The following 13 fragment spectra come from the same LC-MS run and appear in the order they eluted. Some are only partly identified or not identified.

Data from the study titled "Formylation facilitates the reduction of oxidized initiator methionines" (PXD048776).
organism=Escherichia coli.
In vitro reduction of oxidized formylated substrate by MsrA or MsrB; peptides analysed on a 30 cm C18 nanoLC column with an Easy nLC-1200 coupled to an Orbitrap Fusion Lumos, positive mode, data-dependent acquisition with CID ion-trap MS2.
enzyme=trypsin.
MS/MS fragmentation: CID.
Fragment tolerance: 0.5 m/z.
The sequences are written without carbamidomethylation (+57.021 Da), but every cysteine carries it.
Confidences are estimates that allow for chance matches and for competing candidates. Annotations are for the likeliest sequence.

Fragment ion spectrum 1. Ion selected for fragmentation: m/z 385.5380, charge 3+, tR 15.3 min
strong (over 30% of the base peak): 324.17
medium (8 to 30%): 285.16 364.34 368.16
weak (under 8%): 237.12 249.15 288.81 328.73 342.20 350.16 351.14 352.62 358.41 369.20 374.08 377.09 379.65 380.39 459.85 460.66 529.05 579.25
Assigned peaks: 459.85 (y(8) 2+), 352.62 (y(9) 3+)
Assignment: VHNVEM[Oxidation]KPGK (prob. 30%); alternatively none of these (prob. 70%)

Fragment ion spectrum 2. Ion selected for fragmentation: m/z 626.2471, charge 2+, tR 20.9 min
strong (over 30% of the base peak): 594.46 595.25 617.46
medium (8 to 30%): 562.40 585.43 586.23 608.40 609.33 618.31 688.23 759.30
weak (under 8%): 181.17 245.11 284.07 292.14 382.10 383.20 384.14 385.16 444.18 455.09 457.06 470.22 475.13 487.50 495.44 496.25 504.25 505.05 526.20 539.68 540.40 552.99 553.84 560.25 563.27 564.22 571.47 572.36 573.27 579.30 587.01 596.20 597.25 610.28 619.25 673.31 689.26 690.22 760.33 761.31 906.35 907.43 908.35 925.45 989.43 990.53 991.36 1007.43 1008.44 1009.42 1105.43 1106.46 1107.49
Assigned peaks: 470.22 (y(3)), 906.35 (y(7)), 1007.43 (y(8)), 504.25 (y(8) 2+), 245.11 (b(2)), 1105.43 (b(9)), 989.43 (y(8)-H2O), 617.46 (precursor-H2O 2+), 907.43 (y(7) iso1)
Assignment: M[Oxidation]PTMAAM[Dioxidation]CYK (prob. 20%); alternatively M[Oxidation]PTM[Dioxidation]AAMCYK (prob. 20%); alternatively none of these (prob. 60%)

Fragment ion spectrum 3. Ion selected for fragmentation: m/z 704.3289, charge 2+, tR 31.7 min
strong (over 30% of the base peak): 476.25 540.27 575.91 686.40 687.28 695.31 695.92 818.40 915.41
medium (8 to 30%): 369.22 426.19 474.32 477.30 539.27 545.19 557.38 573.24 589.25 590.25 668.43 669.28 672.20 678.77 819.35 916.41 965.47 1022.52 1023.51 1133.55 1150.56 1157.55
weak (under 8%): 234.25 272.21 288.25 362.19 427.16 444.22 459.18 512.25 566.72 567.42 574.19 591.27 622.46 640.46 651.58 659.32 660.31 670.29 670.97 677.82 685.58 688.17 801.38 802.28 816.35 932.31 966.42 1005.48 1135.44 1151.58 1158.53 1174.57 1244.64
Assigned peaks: 234.25 (y(2)), 362.19 (y(3)), 476.25 (y(4)), 589.25 (y(5)), 818.40 (y(7)), 965.47 (y(8)), 1022.52 (y(9)), 1150.56 (y(10)), 575.91 (y(10) 2+), 640.46 (y(11) 2+), 590.25 (b(5)), 819.35 (b(7)), 932.31 (b(8)), 1174.57 (b(10)), 459.18 (y(4)-NH3), 474.32 (y(8)-H2O 2+), 1005.48 (y(9)-NH3), 1133.55 (y(10)-NH3), 369.22 (b(3)-NH3), 426.19 (b(4)-NH3), 573.24 (b(5)-NH3), 915.41 (b(8)-NH3), 1157.55 (b(10)-NH3), 1244.64 (b(11)-NH3), 695.31 (precursor-H2O 2+), 427.16 (b(4)-NH3 iso1), 477.30 (y(4) iso1), 574.19 (b(5)-NH3 iso1), 916.41 (b(8)-NH3 iso1), 966.42 (y(8) iso1), 1023.51 (y(9) iso1), 1151.58 (y(10) iso1), 1158.53 (b(10)-NH3 iso1)
Assignment: QEQGFDNINQSK (prob. 99%)
Formula: C58H90N18O23
Bonds covered: 9 of 11
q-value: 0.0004
Protein match: Arginine repressor (argR, P0A6D1)
Species: Escherichia coli
Specificity: one end was not made by the enzyme

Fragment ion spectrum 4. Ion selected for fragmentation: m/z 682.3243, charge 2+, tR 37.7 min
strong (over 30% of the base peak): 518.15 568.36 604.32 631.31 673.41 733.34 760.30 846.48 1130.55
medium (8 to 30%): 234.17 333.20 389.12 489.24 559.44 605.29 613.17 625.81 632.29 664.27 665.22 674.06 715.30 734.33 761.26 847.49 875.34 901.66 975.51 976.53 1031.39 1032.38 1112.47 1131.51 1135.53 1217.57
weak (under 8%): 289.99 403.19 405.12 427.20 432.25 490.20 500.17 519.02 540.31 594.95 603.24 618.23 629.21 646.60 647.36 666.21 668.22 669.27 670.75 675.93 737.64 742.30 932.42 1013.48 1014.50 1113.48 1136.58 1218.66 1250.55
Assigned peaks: 234.17 (y(2)), 333.20 (y(3)), 432.25 (y(4)), 489.24 (y(5)), 604.32 (y(6)), 733.34 (y(7)), 846.48 (y(8)), 975.51 (y(9)), 1135.53 (y(10)), 568.36 (y(10) 2+), 1250.55 (y(11)), 625.81 (y(11) 2+), 389.12 (b(3)), 518.15 (b(4)), 631.31 (b(5)), 760.30 (b(6)), 875.34 (b(7)), 932.42 (b(8)), 1031.39 (b(9)), 1130.55 (b(10)), 1217.57 (b(11)), 715.30 (y(7)-H2O), 559.44 (y(10)-H2O 2+), 500.17 (b(4)-H2O), 613.17 (b(5)-H2O), 742.30 (b(6)-H2O), 1013.48 (b(9)-H2O), 1112.47 (b(10)-H2O), 603.24 (a(5)), 673.41 (precursor-H2O 2+), 519.02 (b(4) iso1), 605.29 (y(6) iso1), 632.29 (b(5) iso1), 734.33 (y(7) iso1), 761.26 (b(6) iso1), 847.49 (y(8) iso1), 976.53 (y(9) iso1), 1032.38 (b(9) iso1), 1131.51 (b(10) iso1), 1136.58 (y(10) iso1), 1218.66 (b(11) iso1)
Assignment: IDCEIEN[Deamidated]GVVSK (prob. 99%)
Formula: C56H94N14O23S
Bonds covered: 11 of 11
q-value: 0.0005
Protein match: Hydrogenase-2 large chain (hybC, P0ACE1)
Species: Escherichia coli

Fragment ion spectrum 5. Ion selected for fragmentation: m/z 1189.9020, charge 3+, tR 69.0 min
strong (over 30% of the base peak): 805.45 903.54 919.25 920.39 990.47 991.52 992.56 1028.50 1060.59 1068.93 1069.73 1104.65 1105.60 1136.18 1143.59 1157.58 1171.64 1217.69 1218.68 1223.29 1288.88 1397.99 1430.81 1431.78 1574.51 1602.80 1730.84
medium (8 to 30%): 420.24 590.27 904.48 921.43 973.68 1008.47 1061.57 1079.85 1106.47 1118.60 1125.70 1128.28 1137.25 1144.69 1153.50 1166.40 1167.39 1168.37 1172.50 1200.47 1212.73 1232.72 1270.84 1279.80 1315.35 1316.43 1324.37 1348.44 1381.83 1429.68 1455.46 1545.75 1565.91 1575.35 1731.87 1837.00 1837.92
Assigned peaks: 420.24 (y(4)), 590.27 (y(6)), 805.45 (y(9)), 920.39 (y(10)), 991.52 (y(11)), 1104.65 (y(12)), 1217.69 (y(13)), 1430.81 (y(16)), 1545.75 (y(17)), 1602.80 (y(18)), 1837.00 (y(20)), 919.25 (y(20) 2+), 1212.73 (y(27) 2+), 1079.85 (y(35) 3+), 1028.50 (b(10)), 1068.93 (b(22) 2+), 1125.70 (b(24) 2+), 973.68 (b(20)-H2O 2+), 1171.64 (a(12)), 1060.59 (y(34) 3+ or y(23)-H2O 2+), 921.43 (y(10) iso1), 992.56 (y(11) iso1), 1105.60 (y(12) iso1), 1218.68 (y(13) iso1), 1431.78 (y(16) iso1), 1837.92 (y(20) iso1)
Assignment: VDDGGTLDVRNGGTATTVSM[Oxidation]GN[Deamidated]GGVLLADSGAAVSGTR with an M+2 precursor (prob. 85%); alternatively none of these (prob. 15%)
Formula: C143H241N45O59S
Bonds covered: 15 of 37
Protein match: Antigen 43 (flu, P39180)
Species: Escherichia coli

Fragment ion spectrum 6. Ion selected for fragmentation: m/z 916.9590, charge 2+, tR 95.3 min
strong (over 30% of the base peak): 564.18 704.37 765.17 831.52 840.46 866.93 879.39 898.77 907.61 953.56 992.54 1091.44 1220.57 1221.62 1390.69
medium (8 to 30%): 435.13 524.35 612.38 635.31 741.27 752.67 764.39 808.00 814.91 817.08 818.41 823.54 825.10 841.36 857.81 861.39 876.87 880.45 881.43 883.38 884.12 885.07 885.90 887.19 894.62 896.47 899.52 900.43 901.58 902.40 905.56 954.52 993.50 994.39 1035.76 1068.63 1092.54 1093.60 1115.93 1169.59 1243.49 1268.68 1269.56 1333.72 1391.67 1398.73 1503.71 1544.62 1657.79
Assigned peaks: 435.13 (y(3)), 564.18 (y(4)), 635.31 (y(5)), 764.39 (y(6)), 879.39 (y(7)), 992.54 (y(8)), 1091.44 (y(9)), 1220.57 (y(10)), 1333.72 (y(11)), 1390.69 (y(12)), 1503.71 (y(13)), 752.67 (y(13) 2+), 817.08 (y(14) 2+), 612.38 (b(6)), 741.27 (b(7)), 840.46 (b(8)), 953.56 (b(9)), 1068.63 (b(10)), 1268.68 (b(12)), 1544.62 (b(14)), 1657.79 (b(15)), 861.39 (y(7)-H2O), 1169.59 (a(11)), 907.61 (precursor-H2O 2+), 841.36 (b(8) iso1), 880.45 (y(7) iso1), 954.52 (b(9) iso1), 993.50 (y(8) iso1), 1092.54 (y(9) iso1), 1221.62 (y(10) iso1), 1269.56 (b(12) iso1), 1391.67 (y(12) iso1)
Assignment: AQELGIEVIDEAEM[Oxidation]LR with an M+1 precursor (prob. 99%)
Formula: C77H130N20O29S
Bonds covered: 14 of 15
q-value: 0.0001
Protein match: DNA ligase (ligA, Q8XBL5)
Species: Escherichia coli

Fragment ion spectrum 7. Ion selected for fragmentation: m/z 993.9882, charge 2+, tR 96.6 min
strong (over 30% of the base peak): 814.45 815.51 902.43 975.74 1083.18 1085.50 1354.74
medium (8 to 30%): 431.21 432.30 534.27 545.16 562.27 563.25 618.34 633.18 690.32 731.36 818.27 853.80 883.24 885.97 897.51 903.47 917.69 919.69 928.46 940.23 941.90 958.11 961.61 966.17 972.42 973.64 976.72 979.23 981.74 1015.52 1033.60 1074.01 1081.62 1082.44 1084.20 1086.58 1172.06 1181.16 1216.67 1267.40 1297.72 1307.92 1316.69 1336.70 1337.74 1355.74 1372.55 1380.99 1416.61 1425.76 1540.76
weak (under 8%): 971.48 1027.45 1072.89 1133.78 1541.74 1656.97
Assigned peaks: 690.32 (y(6)), 902.43 (y(8)), 1015.52 (y(9)), 1354.74 (y(12)), 1425.76 (y(13)), 1540.76 (y(14)), 562.27 (b(5)), 633.18 (b(6)), 972.42 (b(9)), 1085.50 (b(10)), 1297.72 (b(12)), 1541.74 (b(14)), 1656.97 (b(15)), 1336.70 (y(12)-H2O), 534.27 (a(5)), 903.47 (y(8) iso1), 1086.58 (b(10) iso1), 1355.74 (y(12) iso1)
Assignment: FEAVDAPEIIPDPFDPSK (prob. 90%)
Formula: C92H135N19O30
Bonds covered: 8 of 17
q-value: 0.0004
Protein match: Catalase-peroxidase 1 (katG1, Q7A978)
Species: Escherichia coli
Specificity: one end was not made by the enzyme

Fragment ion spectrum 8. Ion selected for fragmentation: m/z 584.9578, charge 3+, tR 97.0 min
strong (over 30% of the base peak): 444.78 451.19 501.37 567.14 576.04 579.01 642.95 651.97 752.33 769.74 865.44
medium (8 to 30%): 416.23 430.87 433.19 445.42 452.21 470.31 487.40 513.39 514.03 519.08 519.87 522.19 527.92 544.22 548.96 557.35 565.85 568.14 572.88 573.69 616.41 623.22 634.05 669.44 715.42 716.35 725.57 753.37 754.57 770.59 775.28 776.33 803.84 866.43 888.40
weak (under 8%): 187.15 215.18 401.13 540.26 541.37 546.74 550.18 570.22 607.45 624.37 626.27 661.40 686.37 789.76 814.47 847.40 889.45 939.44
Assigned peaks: 451.19 (y(3)), 522.19 (y(4)), 623.22 (y(5)), 752.33 (y(6)), 865.44 (y(7)), 546.74 (y(9) 2+), 661.40 (b(5)), 775.28 (b(6)), 888.40 (b(7)), 444.78 (b(7) 2+), 501.37 (b(8) 2+), 565.85 (b(9) 2+), 616.41 (b(10) 2+), 651.97 (b(11) 2+), 725.57 (b(12) 2+), 789.76 (b(13) 2+), 847.40 (y(7)-H2O), 607.45 (b(10)-H2O 2+), 642.95 (b(11)-H2O 2+), 433.19 (y(7) 2+ or y(3)-H2O), 579.01 (precursor-H2O 3+), 452.21 (y(3) iso1), 624.37 (y(5) iso1), 753.37 (y(6) iso1), 776.33 (b(6) iso1), 866.43 (y(7) iso1), 889.45 (b(7) iso1)
Assignment: M[Dioxidation]QQLQNIIETAFER (prob. 85%); alternatively none of these (prob. 15%)
Formula: C74H121N21O26S
Bonds covered: 9 of 13
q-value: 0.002
Protein match: 2,3,4,5-tetrahydropyridine-2,6-dicarboxylate N-succinyltransferase (dapD, Q8X8Y7)
Species: Escherichia coli

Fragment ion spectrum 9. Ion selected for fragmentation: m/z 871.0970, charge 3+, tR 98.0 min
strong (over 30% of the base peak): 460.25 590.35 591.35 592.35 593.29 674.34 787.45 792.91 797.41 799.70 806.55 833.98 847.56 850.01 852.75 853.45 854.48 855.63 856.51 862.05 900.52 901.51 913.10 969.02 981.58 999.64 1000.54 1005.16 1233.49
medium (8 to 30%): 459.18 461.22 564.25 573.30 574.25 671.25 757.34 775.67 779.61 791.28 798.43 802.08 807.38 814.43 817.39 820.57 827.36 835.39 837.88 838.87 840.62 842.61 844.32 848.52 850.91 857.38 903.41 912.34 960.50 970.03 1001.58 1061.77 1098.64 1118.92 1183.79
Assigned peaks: 674.34 (y(6)), 787.45 (y(7)), 900.52 (y(8)), 999.64 (y(9)), 1098.64 (y(10)), 591.35 (b(5)), 671.25 (b(12) 2+), 806.55 (b(15) 2+), 912.34 (b(17) 2+), 969.02 (b(18) 2+), 573.30 (b(5)-H2O), 574.25 (b(5)-NH3), 903.41 (b(17)-H2O 2+), 901.51 (y(8) iso1), 1000.54 (y(9) iso1)
Assignment: DKPSYGMATDM[Oxidation]QGNVVLLALDEVK with an M+1 precursor (prob. 60%); alternatively DKPSYGM[Oxidation]ATDMQGNVVLLALDEVK with an M+1 precursor (prob. 30%); alternatively DKPSYGMATDM[Oxidation]QGN[Deamidated]VVLLALDEVK (prob. 10%)
Protein match: Periplasmic chaperone PpiD (ppiD, P0ADY1)
Species: Escherichia coli

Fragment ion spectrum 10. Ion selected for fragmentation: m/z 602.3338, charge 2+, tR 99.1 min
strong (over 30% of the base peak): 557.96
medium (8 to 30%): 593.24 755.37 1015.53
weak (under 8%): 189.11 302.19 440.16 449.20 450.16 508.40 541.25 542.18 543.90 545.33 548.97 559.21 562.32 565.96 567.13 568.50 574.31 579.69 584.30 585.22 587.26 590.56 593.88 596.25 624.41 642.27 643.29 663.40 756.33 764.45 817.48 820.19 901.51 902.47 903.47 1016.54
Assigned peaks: 189.11 (y(2)), 302.19 (y(3)), 449.20 (y(4)), 562.32 (y(5)), 663.40 (y(6)), 541.25 (b(5)), 642.27 (b(6)), 755.37 (b(7)), 902.47 (b(8)), 1015.53 (b(9)), 593.24 (precursor-H2O 2+), 450.16 (y(4) iso1), 542.18 (b(5) iso1), 643.29 (b(6) iso1), 756.33 (b(7) iso1), 903.47 (b(8) iso1), 1016.54 (b(9) iso1)
Assignment: VNPETTLFLVA (prob. 99%)
Formula: C56H90N12O17
Bonds covered: 5 of 10
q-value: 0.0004
Protein match: Glucose-6-phosphate isomerase (pgi, P0A6T2)
Species: Escherichia coli
Specificity: one end was not made by the enzyme

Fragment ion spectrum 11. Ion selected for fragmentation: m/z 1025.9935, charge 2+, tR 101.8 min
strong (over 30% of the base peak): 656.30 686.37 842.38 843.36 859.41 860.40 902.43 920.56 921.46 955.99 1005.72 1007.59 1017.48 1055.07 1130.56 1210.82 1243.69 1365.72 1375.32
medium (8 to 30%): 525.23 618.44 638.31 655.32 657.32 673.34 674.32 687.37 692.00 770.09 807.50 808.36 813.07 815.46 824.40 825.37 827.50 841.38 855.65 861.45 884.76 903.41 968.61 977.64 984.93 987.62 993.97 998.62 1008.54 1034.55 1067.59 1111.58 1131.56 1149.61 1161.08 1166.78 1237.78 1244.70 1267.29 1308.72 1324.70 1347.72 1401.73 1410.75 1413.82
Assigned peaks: 686.37 (y(5)), 815.46 (y(6)), 902.43 (y(7)), 1017.48 (y(8)), 1130.56 (y(9)), 1243.69 (y(10)), 1413.82 (y(12)), 638.31 (b(5)), 808.36 (b(7)), 1034.55 (b(9)), 1149.61 (b(10)), 1365.72 (b(12)), 1347.72 (b(12)-H2O), 687.37 (y(5) iso1), 1244.70 (y(10) iso1)
Assignment: IFDM[Oxidation]DGLLIDSEPLWDR (prob. 90%)
Formula: C92H139N21O30S
Bonds covered: 7 of 16
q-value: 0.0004
Protein match: Hexitol phosphatase B (hxpB, Q7ADF8)
Species: Escherichia coli
Specificity: one end was not made by the enzyme

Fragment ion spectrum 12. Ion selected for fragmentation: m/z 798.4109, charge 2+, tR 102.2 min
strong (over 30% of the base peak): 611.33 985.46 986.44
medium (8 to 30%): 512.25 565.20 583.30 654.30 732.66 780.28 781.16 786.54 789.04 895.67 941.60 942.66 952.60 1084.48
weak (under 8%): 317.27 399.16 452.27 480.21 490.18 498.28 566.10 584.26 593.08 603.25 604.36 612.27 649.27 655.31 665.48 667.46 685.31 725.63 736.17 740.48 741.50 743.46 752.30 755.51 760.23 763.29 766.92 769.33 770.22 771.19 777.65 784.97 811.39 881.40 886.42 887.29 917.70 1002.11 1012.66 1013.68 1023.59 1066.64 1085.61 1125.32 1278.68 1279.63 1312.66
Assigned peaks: none made
Assignment: none found

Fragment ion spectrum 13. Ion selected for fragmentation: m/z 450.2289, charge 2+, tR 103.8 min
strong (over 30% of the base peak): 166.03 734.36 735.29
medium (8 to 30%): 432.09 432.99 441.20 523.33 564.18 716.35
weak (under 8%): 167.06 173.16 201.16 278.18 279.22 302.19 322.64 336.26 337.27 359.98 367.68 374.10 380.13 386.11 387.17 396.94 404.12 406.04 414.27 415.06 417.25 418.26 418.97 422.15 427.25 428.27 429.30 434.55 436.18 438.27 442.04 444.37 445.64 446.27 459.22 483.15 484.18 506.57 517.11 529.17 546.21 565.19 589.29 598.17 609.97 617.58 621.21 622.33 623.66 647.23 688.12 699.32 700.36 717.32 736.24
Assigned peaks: 166.03 (y(1)), 336.26 (y(3)), 483.15 (y(4)), 699.32 (y(6)), 201.16 (b(2)), 417.25 (b(4)), 564.18 (b(5)), 621.21 (b(6)), 734.36 (b(7)), 716.35 (b(7)-H2O), 441.20 (precursor-H2O 2+), 418.26 (b(4) iso1), 484.18 (y(4) iso1), 565.19 (b(5) iso1), 622.33 (b(6) iso1), 700.36 (y(6) iso1), 717.32 (b(7)-H2O iso1), 735.29 (b(7) iso1)
Assignment: SITDFGIF (prob. 99%)
Formula: C43H62N8O13
Bonds covered: 5 of 7
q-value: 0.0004
Protein match: Small ribosomal subunit protein bS1 (rpsA, P0AG69)
Species: Escherichia coli
Specificity: one end was not made by the enzyme